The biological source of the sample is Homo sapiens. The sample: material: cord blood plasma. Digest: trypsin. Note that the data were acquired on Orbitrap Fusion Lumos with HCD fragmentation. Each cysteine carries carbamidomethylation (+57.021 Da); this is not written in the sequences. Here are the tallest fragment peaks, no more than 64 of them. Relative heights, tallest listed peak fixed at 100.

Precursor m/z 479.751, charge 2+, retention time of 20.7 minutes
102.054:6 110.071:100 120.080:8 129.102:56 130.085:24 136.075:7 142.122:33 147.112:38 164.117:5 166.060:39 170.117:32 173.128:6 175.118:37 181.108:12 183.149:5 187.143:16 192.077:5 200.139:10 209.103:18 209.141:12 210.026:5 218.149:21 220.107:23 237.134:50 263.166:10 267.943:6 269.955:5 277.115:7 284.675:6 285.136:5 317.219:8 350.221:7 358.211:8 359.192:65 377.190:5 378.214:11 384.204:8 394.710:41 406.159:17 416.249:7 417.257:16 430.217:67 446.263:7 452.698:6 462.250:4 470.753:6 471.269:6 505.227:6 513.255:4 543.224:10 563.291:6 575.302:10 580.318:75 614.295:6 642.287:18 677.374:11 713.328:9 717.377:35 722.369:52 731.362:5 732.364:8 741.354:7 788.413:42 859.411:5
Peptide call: VHFEEVAK (almost certain, 99%)
Calculated mass: 957.4920 Da
Matched intensity: 44%
Bond coverage: 7 of 7
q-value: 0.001
Protein match: Afamin (AFM, P43652)
Protein positions: 183-190
Neutral mass: 957.487 Da
Residues whose order the peaks leave open: none
Peaks accounted for:
- 102.054: E immonium
- 110.071: H immonium
- 120.080: F immonium
- 129.102: y1-H2O
- 130.085: y1-NH3
- 147.112: y1
- 200.139: y2-H2O
- 209.141: a2
- 218.149: y2
- 237.134: b2
- 317.219: y3
- 384.204: b3
- 406.159: internal FEE
- 430.217: y7++
- 446.263: y4
- 505.227: internal FEEV
- 575.302: y5
- 614.295: a5
- 642.287: b5
- 722.369: y6
- 741.354: b6